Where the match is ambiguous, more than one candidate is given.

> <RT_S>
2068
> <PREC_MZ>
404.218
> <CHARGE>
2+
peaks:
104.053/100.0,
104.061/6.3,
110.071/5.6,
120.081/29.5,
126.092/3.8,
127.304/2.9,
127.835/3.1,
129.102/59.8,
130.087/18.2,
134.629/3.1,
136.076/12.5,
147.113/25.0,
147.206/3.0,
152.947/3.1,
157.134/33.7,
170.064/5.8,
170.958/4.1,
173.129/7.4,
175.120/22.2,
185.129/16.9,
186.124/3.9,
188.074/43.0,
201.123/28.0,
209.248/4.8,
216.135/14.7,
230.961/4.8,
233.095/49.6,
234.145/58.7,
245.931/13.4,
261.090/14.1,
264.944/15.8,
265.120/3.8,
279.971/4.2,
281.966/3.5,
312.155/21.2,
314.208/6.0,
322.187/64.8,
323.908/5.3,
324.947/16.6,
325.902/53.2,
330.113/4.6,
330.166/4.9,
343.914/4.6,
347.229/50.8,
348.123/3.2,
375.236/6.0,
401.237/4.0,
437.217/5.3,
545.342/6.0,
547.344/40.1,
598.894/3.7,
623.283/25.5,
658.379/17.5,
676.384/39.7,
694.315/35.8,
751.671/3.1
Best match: MESILSK [99%]
Modifications: none
Molecular formula: C34H62N8O12S
Explained intensity: 54%
Cleavages seen: 6 of 6
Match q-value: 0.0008
Taxon: Homo sapiens
Neutral mass: 806.421 Da
Peak labels:
147.113,y1
234.145,y2
347.229,y3
547.344,y5
676.384,y6
261.090,b2
348.123,b3
129.102,y1-H2O
130.087,y1-NH3
216.135,y2-H2O
658.379,y6-H2O
330.113,b3-H2O
233.095,a2
173.129,int(SI-CO)
201.123,int(SI)
312.155,int(ESI-H2O)
314.208,int(SIL)
330.166,int(ESI)
401.237,int(SILS)
104.053,imm. M

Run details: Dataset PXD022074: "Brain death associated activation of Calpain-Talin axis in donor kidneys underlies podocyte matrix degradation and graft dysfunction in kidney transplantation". The sample under study is from Homo sapiens. Conditions of this sample: run type: fraction series; material: kidney cortex biopsy, pooled; fraction: gel slice 06. The peptides result from digestion with trypsin. What were the spectra measured on? Q Exactive HF.